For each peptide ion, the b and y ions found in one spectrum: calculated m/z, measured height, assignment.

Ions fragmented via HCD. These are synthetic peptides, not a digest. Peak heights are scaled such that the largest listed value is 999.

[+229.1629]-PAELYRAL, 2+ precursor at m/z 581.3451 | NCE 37
132.102 380 y1
203.139 210 y2
359.240 90 y3
398.260 160 b2
480.279 629 b6++
515.798 320 b7++
522.303 180 y4
527.303 909 b3
635.388 390 y5
640.387 999 b4
764.430 150 y6
803.450 420 b5
835.467 220 y7

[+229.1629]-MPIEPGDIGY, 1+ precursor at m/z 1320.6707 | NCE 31
361.211 699 b1
458.263 110 b2
571.348 300 b3
621.288 519 y6
700.390 999 b4
750.330 40 y7
797.443 40 b5
854.464 30 b6
960.467 160 y9
969.491 659 b7
1082.575 110 b8
1139.597 110 b9

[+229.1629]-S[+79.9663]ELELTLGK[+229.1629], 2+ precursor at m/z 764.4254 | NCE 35
376.276 430 y1
397.169 380 b1
433.297 999 y2
526.211 120 b2
546.381 589 y3
639.295 210 b3
647.429 779 y4
760.513 639 y5
768.338 390 b4
881.422 150 b5
889.556 400 y6
1002.640 300 y7
1095.554 50 b7
1131.682 220 y8
1152.575 50 b8

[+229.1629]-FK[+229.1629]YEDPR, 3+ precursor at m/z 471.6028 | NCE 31
175.119 110 y1
272.172 869 y2
367.752 10 b2++
513.805 40 b4++
571.318 999 b5++

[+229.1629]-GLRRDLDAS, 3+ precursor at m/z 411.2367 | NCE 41
106.050 999 y1
177.087 118 y2
278.692 294 b3++
287.192 646 b1
356.743 352 b4++
400.276 294 b2
414.256 294 b5++
470.798 411 b6++
528.312 118 b7++
556.377 235 b3

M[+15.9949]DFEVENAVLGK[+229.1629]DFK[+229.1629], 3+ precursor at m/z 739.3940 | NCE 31
263.070 845 b2
376.276 615 y1
410.138 768 b3
498.318 154 y4++
523.344 538 y2
526.829 768 y5++
539.181 384 b4
583.371 768 y6++
632.905 615 y7++
638.371 154 y3
668.424 384 y8++
725.445 999 y9++
789.966 922 y10++
839.501 538 y11++
904.022 230 y12++
977.556 77 y13++
1052.651 77 y5

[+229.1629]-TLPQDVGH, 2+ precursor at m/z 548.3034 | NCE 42
156.077 999 y1
213.098 579 y2
214.100 30 y4++
312.167 60 y3
331.218 460 b1
444.302 819 b2
652.305 50 y6
669.413 60 b4
784.440 679 b5
883.509 40 b6
940.530 60 b7

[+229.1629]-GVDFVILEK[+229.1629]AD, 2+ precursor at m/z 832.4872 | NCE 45
287.192 310 b1
386.260 140 b2
501.287 999 b3
562.340 80 y3
648.355 430 b4
691.382 50 y4
747.424 290 b5
804.466 40 y5
860.508 100 b6
917.551 30 y6
973.592 30 b7
1102.635 20 b8

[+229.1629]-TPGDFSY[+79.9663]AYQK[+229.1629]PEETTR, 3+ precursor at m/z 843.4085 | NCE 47
175.119 569 y1
276.167 190 y2
331.218 999 b1
377.214 320 y3
485.292 120 b3
506.257 320 y4
545.309 40 y7++
600.319 849 b4
635.299 40 y5
690.870 40 y9++
732.352 609 y6
747.387 180 b5
834.419 170 b6
1077.449 40 b7
1089.610 60 y7
1148.486 40 b8
1217.669 50 y8
1380.732 50 y9
1451.769 50 y10

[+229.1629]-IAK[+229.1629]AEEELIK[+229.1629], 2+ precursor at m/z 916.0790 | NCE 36
343.254 310 b1
376.276 999 y1
414.291 90 b2
489.360 280 y2
602.444 280 y3
615.361 340 b7++
671.903 240 b8++
709.437 70 y8++
728.445 130 b9++
731.486 100 y4
744.956 390 y9++
771.549 410 b3
860.529 120 y5
971.629 110 b5
989.572 100 y6
1060.609 390 y7
1100.672 110 b6
1229.714 470 b7
1342.798 460 b8
1455.882 460 b9
1488.904 320 y9